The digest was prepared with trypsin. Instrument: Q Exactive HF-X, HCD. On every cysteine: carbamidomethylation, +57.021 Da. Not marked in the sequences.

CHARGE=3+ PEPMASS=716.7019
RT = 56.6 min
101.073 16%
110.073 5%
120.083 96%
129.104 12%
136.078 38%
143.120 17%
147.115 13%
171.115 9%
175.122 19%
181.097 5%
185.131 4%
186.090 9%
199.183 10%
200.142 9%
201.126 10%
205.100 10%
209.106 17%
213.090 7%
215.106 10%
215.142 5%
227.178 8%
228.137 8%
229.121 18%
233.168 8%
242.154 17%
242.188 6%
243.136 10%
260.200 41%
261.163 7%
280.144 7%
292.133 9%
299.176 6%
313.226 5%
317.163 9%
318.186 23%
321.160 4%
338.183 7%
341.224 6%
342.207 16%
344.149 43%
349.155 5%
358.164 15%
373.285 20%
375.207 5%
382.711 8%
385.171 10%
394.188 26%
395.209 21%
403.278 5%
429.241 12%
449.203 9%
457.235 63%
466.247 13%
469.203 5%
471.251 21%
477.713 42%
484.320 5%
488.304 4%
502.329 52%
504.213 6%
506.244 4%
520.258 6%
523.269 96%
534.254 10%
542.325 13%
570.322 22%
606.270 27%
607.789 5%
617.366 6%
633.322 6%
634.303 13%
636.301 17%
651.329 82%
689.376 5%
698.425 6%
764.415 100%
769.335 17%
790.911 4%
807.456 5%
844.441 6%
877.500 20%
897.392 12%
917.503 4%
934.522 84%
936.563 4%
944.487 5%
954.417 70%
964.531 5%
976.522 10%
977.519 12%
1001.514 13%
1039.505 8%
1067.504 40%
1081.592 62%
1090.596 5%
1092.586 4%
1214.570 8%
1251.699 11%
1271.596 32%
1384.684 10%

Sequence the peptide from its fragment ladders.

The precursor at m/z 716.7019, charge 3+, has a neutral mass of 2147.084 Da.

y-ion series, C-terminus onward, starting at 19.018 (water plus a proton):
y1 175.122: +156.104 = R
y2 338.183: +163.061 = Y
y3 395.209: +57.026 = G
y4 466.247: +71.038 = A
y5 523.269: +57.022 = G
y6 651.329: +128.060 = Q
y7 764.415: +113.086 = L/I
y8 877.500: +113.085 = L/I
y9 934.522: +57.022 = G
y10 1081.592: +147.070 = F
y12 1251.699: +170.107 = a gap consistent with A + V, or G + L/I
Remaining mass between the last y ion and MH+: 896.39 = an open gap

b fragments, read from the N-terminus, starting with one proton (1.007):
b2 209.106: +208.099 = a gap consistent with A + H
b3 280.144: +71.038 = A
b4 394.188: +114.044 = N
b6 606.270: +212.082 = a gap consistent with D + P
b7 769.335: +163.065 = Y
b8 897.392: +128.057 = Q
b9 954.417: +57.025 = G
b10 1067.504: +113.087 = L/I
b11 1214.570: +147.066 = F
b12 1271.596: +57.026 = G
b13 1384.684: +113.088 = L/I

Combined: [208.099 Da]AN[212.082 Da]YQGLFGLLQGAGYR. These steps give only the mass of each gap. Read L as L or I.

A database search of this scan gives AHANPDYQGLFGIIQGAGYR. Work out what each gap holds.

208.099: AH, 208.096 by calculation
212.082: PD, 212.080 by calculation
Calculated mass 2147.055 Da; observed 2147.084 Da.

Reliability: 99%
Ions assigned:
101.073	Q immonium
110.073	H immonium
120.083	F immonium
136.078	Y immonium
143.120	GL-CO internal
171.115	GL internal
175.122	y(1)
186.090	AN internal
199.183	II-CO internal
205.100	FG internal
209.106	b(2)
213.090	PD internal
227.178	II internal
233.168	LF-CO internal
242.154	IQ internal
261.163	LF internal
280.144	b(3)
292.133	YQ internal
299.176	QGL internal
318.186	GLF internal
321.160	y(2)-NH3
338.183	y(2)
349.155	YQG internal
375.207	GLFG internal
382.711	y(7)++
385.171	b(7)++
394.188	b(4)
395.209	y(3)
449.203	b(8)++
466.247	y(4)
469.203	b(9)-NH3++
477.713	b(9)++
504.213	PDYQ internal
506.244	y(5)-NH3
523.269	y(5)
534.254	b(10)++
606.270	b(6)
607.789	b(11)++
634.303	y(6)-NH3
636.301	b(12)++
651.329	y(6)
764.415	y(7)
769.335	b(7)
877.500	y(8)
897.392	b(8)
917.503	y(9)-NH3
934.522	y(9)
954.417	b(9)
1039.505	a(10)
1067.504	b(10)
1081.592	y(10)
1214.570	b(11)
1251.699	y(12)
1271.596	b(12)
1384.684	b(13)